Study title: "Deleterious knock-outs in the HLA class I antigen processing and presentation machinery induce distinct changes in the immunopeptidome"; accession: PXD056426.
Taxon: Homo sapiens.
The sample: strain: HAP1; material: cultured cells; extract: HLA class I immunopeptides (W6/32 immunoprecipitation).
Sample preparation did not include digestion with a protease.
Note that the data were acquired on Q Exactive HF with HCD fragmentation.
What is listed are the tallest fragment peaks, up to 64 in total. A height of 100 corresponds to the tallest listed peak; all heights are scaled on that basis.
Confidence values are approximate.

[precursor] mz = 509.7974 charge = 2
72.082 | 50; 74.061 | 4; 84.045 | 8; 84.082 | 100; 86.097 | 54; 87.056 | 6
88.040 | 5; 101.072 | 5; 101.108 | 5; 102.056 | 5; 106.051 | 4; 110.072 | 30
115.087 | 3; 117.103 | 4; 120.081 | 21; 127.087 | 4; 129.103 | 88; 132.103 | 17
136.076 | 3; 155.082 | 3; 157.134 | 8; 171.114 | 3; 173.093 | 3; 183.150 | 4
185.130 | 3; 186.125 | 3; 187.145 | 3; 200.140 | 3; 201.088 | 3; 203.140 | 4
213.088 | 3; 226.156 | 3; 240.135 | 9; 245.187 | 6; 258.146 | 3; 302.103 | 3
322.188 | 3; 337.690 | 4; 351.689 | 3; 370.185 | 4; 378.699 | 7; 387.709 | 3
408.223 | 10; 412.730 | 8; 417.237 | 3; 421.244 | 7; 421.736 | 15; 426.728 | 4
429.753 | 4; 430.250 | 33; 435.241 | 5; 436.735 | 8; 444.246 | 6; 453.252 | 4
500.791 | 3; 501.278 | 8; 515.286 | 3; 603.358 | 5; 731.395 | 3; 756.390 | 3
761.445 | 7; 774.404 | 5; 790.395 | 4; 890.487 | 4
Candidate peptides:
1. KEEKTGTIL [0.99]
PTMs: none | Elemental formula: C44H79N11O16 | Theoretical neutral mass: 1017.5706 Da | Precursor error: +9.4 ppm | Explained intensity: 40% | Bond coverage: 5 of 8 | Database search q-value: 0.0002 | Protein: Integrin alpha-7 (ITGA7, Q13683) | Location: 1136-1144 | Taxon: Homo sapiens | Neutral mass: 1017.580 Da
Explained peaks:
m/z 74.061: imm T
m/z 84.045: imm E-H2O
m/z 84.082: imm K-NH3
m/z 86.097: imm L/I
m/z 101.108: a1+
m/z 102.056: imm E
m/z 132.103: y1+
m/z 240.135: b2-H2O+
m/z 245.187: y2+
m/z 258.146: b2+
m/z 378.699: b7-H2O++
m/z 387.709: b7++
m/z 435.241: b8-H2O++
m/z 444.246: b8++
m/z 500.791: parent-H2O++
m/z 501.278: parent-NH3++
m/z 515.286: b4+
m/z 756.390: b7-H2O+
m/z 761.445: y7+
m/z 774.404: b7+
m/z 890.487: y8+